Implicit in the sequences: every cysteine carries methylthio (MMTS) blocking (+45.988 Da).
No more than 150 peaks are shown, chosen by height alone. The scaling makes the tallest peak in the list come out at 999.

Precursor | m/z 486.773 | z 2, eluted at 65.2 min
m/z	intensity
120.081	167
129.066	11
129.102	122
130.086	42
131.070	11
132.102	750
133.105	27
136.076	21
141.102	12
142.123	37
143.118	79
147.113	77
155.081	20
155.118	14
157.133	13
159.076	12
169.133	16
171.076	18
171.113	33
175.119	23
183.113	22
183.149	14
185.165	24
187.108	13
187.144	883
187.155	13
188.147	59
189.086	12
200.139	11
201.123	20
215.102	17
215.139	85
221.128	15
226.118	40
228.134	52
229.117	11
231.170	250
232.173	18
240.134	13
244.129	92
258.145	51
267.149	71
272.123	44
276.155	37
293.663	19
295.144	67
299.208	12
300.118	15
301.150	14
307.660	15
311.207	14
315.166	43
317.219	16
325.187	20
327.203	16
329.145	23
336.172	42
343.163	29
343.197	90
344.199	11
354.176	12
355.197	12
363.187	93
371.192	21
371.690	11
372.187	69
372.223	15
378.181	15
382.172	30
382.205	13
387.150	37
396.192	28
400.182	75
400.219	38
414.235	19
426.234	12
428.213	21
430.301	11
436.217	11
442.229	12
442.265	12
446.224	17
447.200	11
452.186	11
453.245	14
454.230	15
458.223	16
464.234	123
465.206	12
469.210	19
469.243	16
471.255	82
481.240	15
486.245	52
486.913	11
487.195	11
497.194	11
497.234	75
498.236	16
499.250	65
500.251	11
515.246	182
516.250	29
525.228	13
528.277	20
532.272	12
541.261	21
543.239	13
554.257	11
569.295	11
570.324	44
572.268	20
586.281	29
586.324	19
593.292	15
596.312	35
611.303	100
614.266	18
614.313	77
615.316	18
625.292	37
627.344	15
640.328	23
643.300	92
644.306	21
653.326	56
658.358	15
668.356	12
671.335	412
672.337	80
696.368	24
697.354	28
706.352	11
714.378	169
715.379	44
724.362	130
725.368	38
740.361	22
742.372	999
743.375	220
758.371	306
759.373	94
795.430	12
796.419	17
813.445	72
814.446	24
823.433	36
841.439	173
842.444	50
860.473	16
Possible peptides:
#1 KDVGDVGAVL	near certain
PTMs: none; Formula: C42H73N11O15; Theoretical neutral mass: 971.5288 Da; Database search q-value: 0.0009; Protein: Uncharacterized protein (AXG93_163s1270, A0A176VCA7); Protein positions: 995-1004; Neutral mass: 971.531 Da; Specificity: one end was not made by the enzyme; Order taken from the database: K1-D2
Fragment matches:
742.372 → b8
132.102 → y1
671.335 → b7
231.170 → y2
743.375 → b8 M+1
515.246 → b5
841.439 → b9
714.378 → a8
724.362 → b8-H2O
244.129 → b2
343.197 → b3
672.337 → b7 M+1
143.118 → internal-AV-CO
614.313 → b6
497.234 → b5-H2O
813.445 → a9
653.326 → b7-H2O
228.134 → internal-VGA
842.444 → b9 M+1
715.379 → a8 M+1
272.123 → internal-DVG
336.172 → b7++
226.118 → b2-H2O
400.219 → b4
725.368 → b8-H2O M+1
387.150 → internal-DVGD
823.433 → b9-H2O
171.113 → internal-AV
343.163 → internal-DVGA
516.250 → b5 M+1
133.105 → y1 M+1
814.446 → a9 M+1
329.145 → internal-GDVG
371.192 → internal-VGDV
325.187 → b3-H2O
615.316 → b6 M+1
232.173 → y2 M+1
215.102 → internal-DV
498.236 → b5-H2O M+1
327.203 → internal-VGAV
372.223 → a4
307.660 → b6++
187.108 → internal-DV-CO
382.205 → b4-H2O
129.066 → internal-GA
344.199 → b3 M+1

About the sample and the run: Biological source: Marchantia polymorpha. Protease used: trypsin. MS/MS on Orbitrap Exploris 480, fragmentation by HCD.